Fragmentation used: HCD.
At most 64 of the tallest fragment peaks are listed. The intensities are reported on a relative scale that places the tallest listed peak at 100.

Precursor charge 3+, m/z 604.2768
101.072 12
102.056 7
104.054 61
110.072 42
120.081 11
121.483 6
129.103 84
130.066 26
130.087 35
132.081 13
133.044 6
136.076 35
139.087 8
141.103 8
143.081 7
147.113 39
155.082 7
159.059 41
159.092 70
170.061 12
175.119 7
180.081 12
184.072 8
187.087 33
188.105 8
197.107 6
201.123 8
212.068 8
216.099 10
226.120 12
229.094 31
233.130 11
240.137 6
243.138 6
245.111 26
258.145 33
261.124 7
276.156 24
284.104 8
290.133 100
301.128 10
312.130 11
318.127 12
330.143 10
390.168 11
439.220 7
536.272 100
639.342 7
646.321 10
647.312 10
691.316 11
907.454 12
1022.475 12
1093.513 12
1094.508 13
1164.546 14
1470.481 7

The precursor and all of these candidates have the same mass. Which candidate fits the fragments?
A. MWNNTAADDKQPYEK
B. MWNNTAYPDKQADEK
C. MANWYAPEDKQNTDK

A, that is, MWNNTAADDKQPYEK.

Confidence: very strong
Fragment assignments: 101.072 = Imm-Q; 102.056 = Imm-E; 104.054 = Imm-M; 129.103 = y1-H2O; 130.066 = y2-NH3++; 130.087 = y1-NH3; 136.076 = Imm-Y; 143.081 = int(AA); 147.113 = y1; 159.092 = Imm-W; 188.105 = int(NT-CO); 216.099 = int(NT); 226.120 = int(QP); 229.094 = int(NN); 233.130 = int(PY-CO); 258.145 = y2-H2O; 261.124 = int(PY); 276.156 = y2; 290.133 = a2; 301.128 = int(WN); 312.130 = int(NNT-H2O); 318.127 = b2; 330.143 = int(NNT); 390.168 = int(PYE); 439.220 = y3; 536.272 = y4; 646.321 = y5-H2O; 647.312 = y5-NH3; 907.454 = y7; 1022.475 = y8; 1093.513 = y9; 1094.508 = y9 M+1; 1164.546 = y10